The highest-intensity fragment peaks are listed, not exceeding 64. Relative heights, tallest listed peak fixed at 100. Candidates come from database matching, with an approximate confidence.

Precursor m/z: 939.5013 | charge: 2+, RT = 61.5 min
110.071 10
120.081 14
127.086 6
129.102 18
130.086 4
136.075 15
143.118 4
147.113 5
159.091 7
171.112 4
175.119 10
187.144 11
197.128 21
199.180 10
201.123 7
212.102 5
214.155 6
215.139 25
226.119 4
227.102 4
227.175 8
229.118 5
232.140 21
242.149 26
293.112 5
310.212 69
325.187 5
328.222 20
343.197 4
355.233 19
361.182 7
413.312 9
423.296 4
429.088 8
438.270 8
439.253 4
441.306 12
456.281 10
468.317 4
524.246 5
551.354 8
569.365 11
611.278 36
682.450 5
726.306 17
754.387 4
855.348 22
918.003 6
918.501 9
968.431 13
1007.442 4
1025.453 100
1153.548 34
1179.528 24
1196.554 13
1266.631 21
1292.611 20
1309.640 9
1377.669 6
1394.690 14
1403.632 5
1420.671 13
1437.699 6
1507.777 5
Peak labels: 136.075 Imm-Y, 143.118 int GL-CO, 171.112 int GL, 175.119 y1, 187.144 a2, 197.128 b2-H2O, 199.180 int LL-CO, 214.155 int LQ-CO, 215.139 b2, 227.175 int LL, 232.140 y2, 242.149 int LQ, 293.112 int YE, 310.212 b3-H2O, 328.222 b3, 355.233 int LLQ, 361.182 y3, 413.312 a4, 423.296 b4-H2O, 441.306 b4, 456.281 int TLLQ, 468.317 int LLQL, 524.246 y4, 551.354 b5-H2O, 569.365 b5, 611.278 y5, 682.450 b6, 726.306 y6, 855.348 y7, 968.431 y8, 1007.442 y9-H2O, 1025.453 y9, 1179.528 y10-NH3, 1196.554 y10, 1292.611 y11-NH3, 1309.640 y11, 1420.671 y12-NH3, 1437.699 y12
Match: LTLLQLK(carb)GLEDSYEGR
Conf.: almost certain
Mods: carbamylation on K7; Chemical formula: C82H136N22O28; Calculated monoisotopic mass: 1876.9894 Da; Explained intensity: 74%; Cleavages seen: 14 of 15; From protein: Putative phospholipase B-like 2 (PLBD2, Q8NHP8); Residues: 184-199; Neutral mass: 1876.988 Da

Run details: The sample is from Homo sapiens. Sample details: clinical group: histologically normal; time: adult; material: adrenal gland; extract: SDS-PAGE gel protein fractionation; method: gel fractionation, LTQ Orbitrap Velos; fraction: 19. Protein cleavage by trypsin. Fragmentation was carried out by HCD.